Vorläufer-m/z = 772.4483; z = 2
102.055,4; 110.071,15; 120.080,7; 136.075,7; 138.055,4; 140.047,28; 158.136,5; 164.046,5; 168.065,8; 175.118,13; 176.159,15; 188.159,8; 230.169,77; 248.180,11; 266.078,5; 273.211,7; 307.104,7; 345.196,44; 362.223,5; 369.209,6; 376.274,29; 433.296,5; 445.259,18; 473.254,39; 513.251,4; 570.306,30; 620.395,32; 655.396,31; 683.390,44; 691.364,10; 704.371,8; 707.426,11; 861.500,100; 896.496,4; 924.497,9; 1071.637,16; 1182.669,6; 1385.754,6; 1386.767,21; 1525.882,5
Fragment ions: 861.500 -> y6 | 230.169 -> whole tag | 345.196 -> b1 | 683.390 -> b4 | 473.254 -> b2 | 620.395 -> y3 | 655.396 -> a4 | 570.306 -> b3 | 376.274 -> y1 | 445.259 -> a2 | 1071.637 -> y8 | 707.426 -> y4 | 924.497 -> b7 | 120.080 -> imm F | 1182.669 -> y9-NH3 | 896.496 -> a7
Best candidate: [TMT6plex]-DQPIPGSPFK[TMT6plex], near certain
PTMs: a TMT 6/10/11-plex tag on the N-terminus and a TMT 6/10/11-plex tag on K10; Molecular formula: C66[13C]8H116N14[15N]2O19; Error: +0.6 ppm; Bonds covered: 7 of 9; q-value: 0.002; Protein match: Calponin-homology (CH) domain-containing protein (NEMVEDRAFT_v1g239614, A7RNL3); Residues: 2044-2053; Protein's organism: Nematostella vectensis; Specificity: one end was not made by the enzyme; Order not fixed by the main ion series: P5-G6, P8-F9

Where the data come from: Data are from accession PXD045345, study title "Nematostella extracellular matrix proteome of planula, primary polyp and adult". The sample is from Nematostella vectensis. The sample: material: decellularized mesoglea (extracellular matrix). The digesting enzyme was trypsin. Source instrument: Q Exactive.